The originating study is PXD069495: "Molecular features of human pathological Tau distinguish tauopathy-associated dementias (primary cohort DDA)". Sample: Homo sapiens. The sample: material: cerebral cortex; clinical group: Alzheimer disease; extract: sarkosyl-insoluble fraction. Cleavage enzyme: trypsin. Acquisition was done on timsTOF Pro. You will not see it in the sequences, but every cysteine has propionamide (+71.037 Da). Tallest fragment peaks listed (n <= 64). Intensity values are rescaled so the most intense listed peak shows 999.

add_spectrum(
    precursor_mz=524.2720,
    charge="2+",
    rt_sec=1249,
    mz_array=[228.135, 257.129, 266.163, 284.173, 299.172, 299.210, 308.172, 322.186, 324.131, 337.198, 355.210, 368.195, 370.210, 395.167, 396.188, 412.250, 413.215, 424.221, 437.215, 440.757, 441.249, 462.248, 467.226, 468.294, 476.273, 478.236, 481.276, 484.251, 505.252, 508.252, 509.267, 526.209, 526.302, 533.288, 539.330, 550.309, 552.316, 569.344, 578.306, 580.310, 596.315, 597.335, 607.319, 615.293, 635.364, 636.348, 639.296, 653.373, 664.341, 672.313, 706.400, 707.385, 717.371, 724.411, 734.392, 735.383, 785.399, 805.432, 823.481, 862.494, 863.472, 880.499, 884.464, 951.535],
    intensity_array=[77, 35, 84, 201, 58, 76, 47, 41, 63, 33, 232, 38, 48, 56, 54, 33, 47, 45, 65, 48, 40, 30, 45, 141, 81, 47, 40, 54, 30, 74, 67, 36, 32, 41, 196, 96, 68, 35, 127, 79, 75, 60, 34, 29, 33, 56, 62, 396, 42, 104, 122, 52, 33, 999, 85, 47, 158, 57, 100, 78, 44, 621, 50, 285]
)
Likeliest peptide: YVLGHEAMK
Probability correct: 0.85
Close rivals: something else 0.15
Elemental formula: C47H74N12O13S; Error: +7.2 ppm; Intensity explained: 6%; Cleavages seen: 5 of 8; Protein's organism: Homo sapiens; Observed mass: 1046.529 Da; Cleavage: one end was not made by the enzyme; Order not fixed by the main ion series: E6-K9
Peak labels: 478.236 (y4); 615.293 (y5); 672.313 (y6); 785.399 (y7); 884.464 (y8)